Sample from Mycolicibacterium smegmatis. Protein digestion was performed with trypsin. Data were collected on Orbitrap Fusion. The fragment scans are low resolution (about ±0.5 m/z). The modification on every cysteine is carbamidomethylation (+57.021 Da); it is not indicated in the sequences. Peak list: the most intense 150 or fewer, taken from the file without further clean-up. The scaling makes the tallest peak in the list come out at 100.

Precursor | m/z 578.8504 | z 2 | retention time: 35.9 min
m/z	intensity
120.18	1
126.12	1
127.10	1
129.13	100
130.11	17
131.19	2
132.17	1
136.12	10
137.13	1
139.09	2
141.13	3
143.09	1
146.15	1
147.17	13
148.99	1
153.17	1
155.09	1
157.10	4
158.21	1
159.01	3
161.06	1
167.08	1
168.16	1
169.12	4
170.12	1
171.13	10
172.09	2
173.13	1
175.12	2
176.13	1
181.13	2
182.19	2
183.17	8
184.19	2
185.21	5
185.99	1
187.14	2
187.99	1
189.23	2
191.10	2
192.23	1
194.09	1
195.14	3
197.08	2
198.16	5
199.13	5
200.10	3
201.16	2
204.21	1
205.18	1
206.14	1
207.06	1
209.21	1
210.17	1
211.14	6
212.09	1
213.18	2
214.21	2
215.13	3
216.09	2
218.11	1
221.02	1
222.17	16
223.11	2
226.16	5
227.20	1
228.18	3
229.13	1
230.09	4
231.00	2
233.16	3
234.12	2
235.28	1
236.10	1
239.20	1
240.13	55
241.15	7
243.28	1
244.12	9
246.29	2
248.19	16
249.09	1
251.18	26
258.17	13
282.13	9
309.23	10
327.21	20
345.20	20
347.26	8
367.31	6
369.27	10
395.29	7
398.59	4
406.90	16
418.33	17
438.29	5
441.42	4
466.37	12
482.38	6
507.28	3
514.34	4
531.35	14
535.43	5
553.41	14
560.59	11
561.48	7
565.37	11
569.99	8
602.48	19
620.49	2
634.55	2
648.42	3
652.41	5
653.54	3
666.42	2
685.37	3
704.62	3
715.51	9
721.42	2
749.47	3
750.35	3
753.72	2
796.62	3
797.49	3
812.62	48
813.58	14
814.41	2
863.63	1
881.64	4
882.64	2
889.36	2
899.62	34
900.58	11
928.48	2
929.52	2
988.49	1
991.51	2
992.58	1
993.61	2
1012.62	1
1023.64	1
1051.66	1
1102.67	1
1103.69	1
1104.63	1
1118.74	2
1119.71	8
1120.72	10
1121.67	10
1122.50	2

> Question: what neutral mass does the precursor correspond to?
Subtract 1.00728 from the m/z and multiply the result by 2: 1155.686 Da.

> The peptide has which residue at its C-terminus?
Lysine [K].

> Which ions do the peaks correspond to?
- 147.17: y1
- 248.19: y2
- 347.26: y3
- 418.33: y4
- 531.35: y5
- 602.48: y6
- 715.51: y7
- 812.62: y8
- 406.90: y8 2+
- 899.62: y9
- 258.17: b2
- 345.20: b3
- 129.13: y1-H2O
- 240.13: b2-H2O
- 327.21: b3-H2O
- 721.42: b7-H2O
- 993.61: b10-NH3
- 569.99: p-H2O 2+
- 813.58: y8 isotope
- 900.58: y9 isotope

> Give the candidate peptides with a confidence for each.
1) EKSPLALAVTK (99%)

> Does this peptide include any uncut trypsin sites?
It contains 1, located after K2.

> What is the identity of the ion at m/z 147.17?
m/z 147.17 is assigned as y1, that is, the last residue (K), charge 1+.